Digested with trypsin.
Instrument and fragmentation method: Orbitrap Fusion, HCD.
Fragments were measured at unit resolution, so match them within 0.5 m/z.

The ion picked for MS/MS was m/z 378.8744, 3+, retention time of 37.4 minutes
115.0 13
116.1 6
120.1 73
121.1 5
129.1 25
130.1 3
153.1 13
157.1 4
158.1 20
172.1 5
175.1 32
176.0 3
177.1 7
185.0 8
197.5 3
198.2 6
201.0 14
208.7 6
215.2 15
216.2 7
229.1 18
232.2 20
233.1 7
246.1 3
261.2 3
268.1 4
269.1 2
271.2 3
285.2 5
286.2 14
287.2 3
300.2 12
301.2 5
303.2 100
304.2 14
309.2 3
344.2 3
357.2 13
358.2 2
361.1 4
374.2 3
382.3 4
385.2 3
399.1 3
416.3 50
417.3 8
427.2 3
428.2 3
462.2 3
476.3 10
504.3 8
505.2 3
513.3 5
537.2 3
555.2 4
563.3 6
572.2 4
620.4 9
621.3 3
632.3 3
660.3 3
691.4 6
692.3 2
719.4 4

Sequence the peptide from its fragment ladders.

The neutral mass calculated from the precursor m/z 378.8744 and charge 3+ is 1133.601 Da.

y ladder from the C-terminus, baseline water + proton = 19.018:
y1 175.1: +156.1 = R
y2 232.2: +57.1 = G
y3 303.2: +71.0 = A
y4 416.3: +113.1 = L/I
y5 563.3: +147.0 = F
y6 620.4: +57.1 = G
y7 691.4: +71.0 = A
Mass difference, last y ion to MH+: 443.2 = an unread stretch

b-ion series, N-terminus onward, starting at 1.007 (a proton):
b? 572.2: +571.2 = an unread stretch
b? 719.4: +147.2 = F

Reading, N- to C-terminus: [gap 443.2]AGFLAGR (unresolved stretches are given as masses). Each L may be isoleucine.

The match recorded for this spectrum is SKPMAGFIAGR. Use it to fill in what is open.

443.2 Da is SKPM, whose residues add up to 443.220.
Calculated mass 1133.602 Da; observed 1133.601 Da.

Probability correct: 99%
Fragment matches:
175.1: y1
232.2: y2
303.2: y3
416.3: y4
563.3: y5
620.4: y6
691.4: y7
572.2: b6
719.4: b7
158.1: y1-NH3
215.2: y2-NH3
286.2: y3-NH3
198.2: b2-H2O
427.2: b4-NH3
120.1: imm F
417.3: y4 13C
621.3: y6 13C
692.3: y7 13C